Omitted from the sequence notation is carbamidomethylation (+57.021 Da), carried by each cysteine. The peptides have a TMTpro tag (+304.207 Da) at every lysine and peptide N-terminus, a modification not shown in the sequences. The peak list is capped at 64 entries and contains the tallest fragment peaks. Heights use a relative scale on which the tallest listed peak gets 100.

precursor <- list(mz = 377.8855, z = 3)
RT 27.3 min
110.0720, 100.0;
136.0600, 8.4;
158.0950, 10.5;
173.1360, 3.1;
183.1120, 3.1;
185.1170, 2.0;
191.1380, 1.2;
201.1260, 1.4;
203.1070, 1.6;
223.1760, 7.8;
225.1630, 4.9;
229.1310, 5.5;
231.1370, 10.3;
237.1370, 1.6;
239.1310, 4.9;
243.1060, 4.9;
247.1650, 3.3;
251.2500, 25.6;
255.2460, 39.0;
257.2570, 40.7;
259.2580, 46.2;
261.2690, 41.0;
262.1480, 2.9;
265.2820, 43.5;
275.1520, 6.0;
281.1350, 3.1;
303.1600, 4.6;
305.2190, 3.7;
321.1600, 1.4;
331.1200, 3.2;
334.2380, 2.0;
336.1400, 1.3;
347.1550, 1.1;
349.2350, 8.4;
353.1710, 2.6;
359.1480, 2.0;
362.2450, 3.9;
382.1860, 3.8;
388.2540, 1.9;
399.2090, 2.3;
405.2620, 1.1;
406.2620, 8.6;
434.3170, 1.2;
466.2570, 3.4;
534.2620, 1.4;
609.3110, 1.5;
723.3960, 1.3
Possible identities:
1. TVEVHSR (probable, 85%)
Molecular formula: C42[13C]7H83N13[15N]2O15
Mass error: -1.9 ppm
Share of listed intensity explained: 27%
Cleavages seen: 3 of 6
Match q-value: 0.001
Neutral mass: 1130.635 Da
Order not fixed by the main ion series: V2-V4, S6-R7
Identified fragments:
- Imm-H, 110.0720
- y1-NH3, 158.0950
- y2, 262.1480
- y3-NH3, 382.1860
- y3, 399.2090
- b1, 406.2620
- y5-H2O, 609.3110

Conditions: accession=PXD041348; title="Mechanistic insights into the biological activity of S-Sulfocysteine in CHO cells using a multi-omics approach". The sample derives from Cricetulus griseus. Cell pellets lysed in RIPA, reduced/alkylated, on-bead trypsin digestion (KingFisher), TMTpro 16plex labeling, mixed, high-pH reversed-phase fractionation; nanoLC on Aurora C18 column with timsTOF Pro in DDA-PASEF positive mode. Conditions of this sample: run type: fraction series; strain: CHO-K1 GS; material: cells; extract: tryptic peptides, high pH reversed-phase fraction; fraction: fraction 2. Peptides were produced with trypsin as the protease. The experiment used timsTOF Pro as its mass spectrometer.